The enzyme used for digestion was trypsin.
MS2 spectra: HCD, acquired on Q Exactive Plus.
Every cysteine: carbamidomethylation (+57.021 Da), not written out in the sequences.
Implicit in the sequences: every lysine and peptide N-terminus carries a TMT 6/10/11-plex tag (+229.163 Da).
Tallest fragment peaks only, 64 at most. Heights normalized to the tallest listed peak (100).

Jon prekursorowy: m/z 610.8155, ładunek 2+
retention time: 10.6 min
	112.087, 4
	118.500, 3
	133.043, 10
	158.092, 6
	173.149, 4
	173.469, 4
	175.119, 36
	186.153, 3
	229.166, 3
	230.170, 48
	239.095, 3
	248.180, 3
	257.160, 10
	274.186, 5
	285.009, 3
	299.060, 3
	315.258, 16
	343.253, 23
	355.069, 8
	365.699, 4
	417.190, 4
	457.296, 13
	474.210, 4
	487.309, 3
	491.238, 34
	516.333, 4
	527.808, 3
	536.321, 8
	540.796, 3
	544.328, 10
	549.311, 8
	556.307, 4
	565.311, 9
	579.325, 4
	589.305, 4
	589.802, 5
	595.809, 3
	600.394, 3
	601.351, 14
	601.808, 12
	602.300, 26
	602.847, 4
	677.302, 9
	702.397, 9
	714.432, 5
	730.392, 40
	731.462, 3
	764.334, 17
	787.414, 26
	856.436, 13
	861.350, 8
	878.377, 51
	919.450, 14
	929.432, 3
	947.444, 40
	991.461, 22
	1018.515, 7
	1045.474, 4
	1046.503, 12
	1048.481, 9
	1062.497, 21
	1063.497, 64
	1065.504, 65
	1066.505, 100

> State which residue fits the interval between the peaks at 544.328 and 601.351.
Taking the difference yields 57.023, in agreement with glycine (G), residue mass 57.021.

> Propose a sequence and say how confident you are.
LNSGEGCVR (almost certain)

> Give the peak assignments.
{"175.12": "y1", "274.19": "y2", "491.24": "y4", "677.30": "y6", "764.33": "y7", "878.38": "y8", "343.25": "b1", "457.30": "b2", "544.33": "b3", "601.35": "b4", "730.39": "b5", "787.41": "b6", "947.44": "b7", "1046.50": "b8", "158.09": "y1-NH3", "257.16": "y2-NH3", "417.19": "y3-NH3", "474.21": "y4-NH3", "861.35": "y8-NH3", "929.43": "b7-H2O", "315.26": "a1", "516.33": "a3", "702.40": "a5", "919.45": "a7", "1018.52": "a8", "601.81": "precursor-H2O++", "602.30": "precursor-NH3++", "112.09": "Imm-R-NH3", "133.04": "Imm-C(cam)", "230.17": "intact tag"}